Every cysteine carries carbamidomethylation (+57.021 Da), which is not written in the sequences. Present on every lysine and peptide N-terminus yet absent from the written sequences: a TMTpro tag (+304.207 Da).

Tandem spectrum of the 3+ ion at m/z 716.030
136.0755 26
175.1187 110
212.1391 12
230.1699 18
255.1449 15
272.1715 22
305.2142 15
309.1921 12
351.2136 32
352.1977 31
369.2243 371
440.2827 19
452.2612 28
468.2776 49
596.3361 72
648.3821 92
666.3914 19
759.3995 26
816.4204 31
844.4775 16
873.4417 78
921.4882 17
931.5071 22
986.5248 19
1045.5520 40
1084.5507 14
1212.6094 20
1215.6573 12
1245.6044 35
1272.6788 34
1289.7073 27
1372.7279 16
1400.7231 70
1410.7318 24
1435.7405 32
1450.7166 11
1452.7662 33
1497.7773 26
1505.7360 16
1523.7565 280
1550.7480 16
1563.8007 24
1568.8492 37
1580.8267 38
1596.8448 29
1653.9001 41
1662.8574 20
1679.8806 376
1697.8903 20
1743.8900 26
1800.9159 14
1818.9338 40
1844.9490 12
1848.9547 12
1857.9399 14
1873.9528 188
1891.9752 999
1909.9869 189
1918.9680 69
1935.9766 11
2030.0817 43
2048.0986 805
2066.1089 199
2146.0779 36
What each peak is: 175.1187 (y1), 272.1715 (y2), 369.2243 (y3), 1550.7480 (y14), 468.2776 (b1), 596.3361 (b2), 759.3995 (b3), 816.4204 (b4), 873.4417 (b5), 986.5248 (b6), 1400.7231 (b10), 1497.7773 (b11), 1596.8448 (b12), 255.1449 (y2-NH3), 351.2136 (y3-H2O), 352.1977 (y3-NH3), 452.2612 (y4-H3PO4), 648.3821 (y6-H3PO4), 1289.7073 (y13-H3PO4), 1452.7662 (y14-H3PO4), 1580.8267 (y15-H3PO4), 1679.8806 (b13-H3PO4), 440.2827 (a1), 1372.7279 (a10), 1568.8492 (a12), 2146.0779 (p), 136.0755 (imm Y), 305.2142 (whole tag)
Peptide: YQYGGLNSGRPVT[Phospho]PPR [almost certain]
PTMs: phosphorylation on T13
Monoisotopic mass: 2145.0693 Da
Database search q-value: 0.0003
Observed mass: 2145.068 Da

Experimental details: Source organism: Mus musculus. Sample details: material: chondrocytes; extract: phosphopeptide enriched (Fe-NTA); fraction: 12. Enzyme used for proteolysis: trypsin. Acquisition instrument: Orbitrap Fusion Lumos.